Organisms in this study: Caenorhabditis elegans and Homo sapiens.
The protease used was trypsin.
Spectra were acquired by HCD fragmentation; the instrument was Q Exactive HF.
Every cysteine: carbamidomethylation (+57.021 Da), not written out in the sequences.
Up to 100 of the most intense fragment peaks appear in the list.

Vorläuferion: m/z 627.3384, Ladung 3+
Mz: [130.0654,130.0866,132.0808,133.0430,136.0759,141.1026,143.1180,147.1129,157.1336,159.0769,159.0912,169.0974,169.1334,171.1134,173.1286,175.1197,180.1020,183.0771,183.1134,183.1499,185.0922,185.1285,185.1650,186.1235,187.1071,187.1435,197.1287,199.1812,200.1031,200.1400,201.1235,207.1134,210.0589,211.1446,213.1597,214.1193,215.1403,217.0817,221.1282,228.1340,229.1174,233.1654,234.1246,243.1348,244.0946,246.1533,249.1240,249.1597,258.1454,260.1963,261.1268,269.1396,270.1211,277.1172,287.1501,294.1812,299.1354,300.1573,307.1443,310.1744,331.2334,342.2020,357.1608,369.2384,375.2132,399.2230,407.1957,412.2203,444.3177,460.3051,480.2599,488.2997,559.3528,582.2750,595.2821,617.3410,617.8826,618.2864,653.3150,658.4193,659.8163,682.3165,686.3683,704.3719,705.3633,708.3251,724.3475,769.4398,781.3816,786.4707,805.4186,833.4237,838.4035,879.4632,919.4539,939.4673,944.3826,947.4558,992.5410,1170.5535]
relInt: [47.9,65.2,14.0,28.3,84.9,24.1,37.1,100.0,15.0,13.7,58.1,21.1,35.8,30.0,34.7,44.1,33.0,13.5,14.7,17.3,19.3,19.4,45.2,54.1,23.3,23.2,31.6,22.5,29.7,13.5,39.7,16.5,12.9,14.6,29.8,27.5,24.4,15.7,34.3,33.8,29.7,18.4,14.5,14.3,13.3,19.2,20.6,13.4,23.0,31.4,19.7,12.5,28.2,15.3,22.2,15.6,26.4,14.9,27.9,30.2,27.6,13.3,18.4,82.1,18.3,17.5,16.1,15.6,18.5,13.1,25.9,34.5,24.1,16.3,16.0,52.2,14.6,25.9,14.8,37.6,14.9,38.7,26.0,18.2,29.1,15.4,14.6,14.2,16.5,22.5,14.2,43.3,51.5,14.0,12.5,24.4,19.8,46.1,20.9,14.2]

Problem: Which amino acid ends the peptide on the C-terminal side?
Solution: K (lysine).

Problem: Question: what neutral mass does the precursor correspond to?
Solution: 1878.993 Da [(m/z − 1.00728) × 3].

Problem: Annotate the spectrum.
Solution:
m/z 147.1129: y1
m/z 260.1963: y2
m/z 331.2334: y3
m/z 444.3177: y4
m/z 658.4193: y6
m/z 786.4707: y7
m/z 375.2132: b3
m/z 488.2997: b4
m/z 617.3410: b5
m/z 704.3719: b6
m/z 947.4558: b8
m/z 130.0866: y1-NH3
m/z 769.4398: y7-NH3
m/z 686.3683: b6-H2O
m/z 460.3051: a4
m/z 300.1573: internal DIA
m/z 399.2230: internal VDIA

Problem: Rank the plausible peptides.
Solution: RAFLESENFQVDIALK
Confidence: secure
Competing matches: none in contention

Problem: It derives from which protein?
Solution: ERGIC-53-like protein (ile-1, G5EDE8, Caenorhabditis elegans), residues 79 to 94.

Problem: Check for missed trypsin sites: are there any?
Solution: n = 1; after R1.